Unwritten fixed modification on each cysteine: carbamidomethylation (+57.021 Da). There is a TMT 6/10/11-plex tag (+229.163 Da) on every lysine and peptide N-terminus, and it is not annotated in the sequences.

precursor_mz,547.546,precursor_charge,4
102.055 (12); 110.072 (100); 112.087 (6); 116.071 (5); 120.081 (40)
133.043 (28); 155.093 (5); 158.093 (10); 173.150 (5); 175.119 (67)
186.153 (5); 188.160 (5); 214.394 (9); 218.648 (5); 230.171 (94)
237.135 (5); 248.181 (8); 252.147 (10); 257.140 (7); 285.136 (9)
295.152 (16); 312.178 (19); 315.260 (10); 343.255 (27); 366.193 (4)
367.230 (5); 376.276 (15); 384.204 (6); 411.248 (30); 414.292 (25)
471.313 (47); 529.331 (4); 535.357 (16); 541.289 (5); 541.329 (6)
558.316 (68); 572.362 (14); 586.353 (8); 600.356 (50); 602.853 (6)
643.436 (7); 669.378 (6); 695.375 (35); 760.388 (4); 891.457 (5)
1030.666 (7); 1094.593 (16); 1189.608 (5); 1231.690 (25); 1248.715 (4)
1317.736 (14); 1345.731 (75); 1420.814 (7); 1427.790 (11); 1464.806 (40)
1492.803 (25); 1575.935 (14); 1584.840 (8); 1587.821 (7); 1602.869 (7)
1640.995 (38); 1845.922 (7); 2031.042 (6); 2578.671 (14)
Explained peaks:
102.06,imm E
110.07,imm H
112.09,imm R-17
120.08,imm F
133.04,imm C(cam)
158.09,y1-17
175.12,y1
230.17,whole tag
237.14,int VH
257.14,int FH-28
285.14,int FH
295.15,y2-17
312.18,y2
315.26,a1
343.26,b1
384.20,int HFV
411.25,y3
414.29,b2
471.31,b3
529.33,int GKN
541.29,y4-17
558.32,y4
572.36,a4
586.35,int GGKN
600.36,b4
695.38,y5
760.39,b5
1231.69,b8
1317.74,a9
1345.73,b9
1427.79,y10
1464.81,a10
1492.80,b10
1587.82,y11
Sequence: LAGECGGKNFHFVHR
Conf.: 0.99
Modified residues: only the fixed ones
Elemental formula: C92[13C]8H153N27[15N]2O24S
Theoretical neutral mass: 2186.1573 Da
Intensity explained: 78%
Organism: Homo sapiens
Measured neutral mass: 2186.155 Da
Stretches of unproven order: G6-K8

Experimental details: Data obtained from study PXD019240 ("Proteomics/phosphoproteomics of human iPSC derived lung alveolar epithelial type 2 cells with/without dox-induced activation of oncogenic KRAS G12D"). The sample originates from Homo sapiens. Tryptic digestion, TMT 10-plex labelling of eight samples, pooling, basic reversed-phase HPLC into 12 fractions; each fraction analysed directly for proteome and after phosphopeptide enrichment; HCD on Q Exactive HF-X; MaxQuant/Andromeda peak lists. Protein cleavage by trypsin. The measurements were made on Q Exactive HF-X. Fragment peaks have been charge-reduced to 1+ wherever their charge could be determined.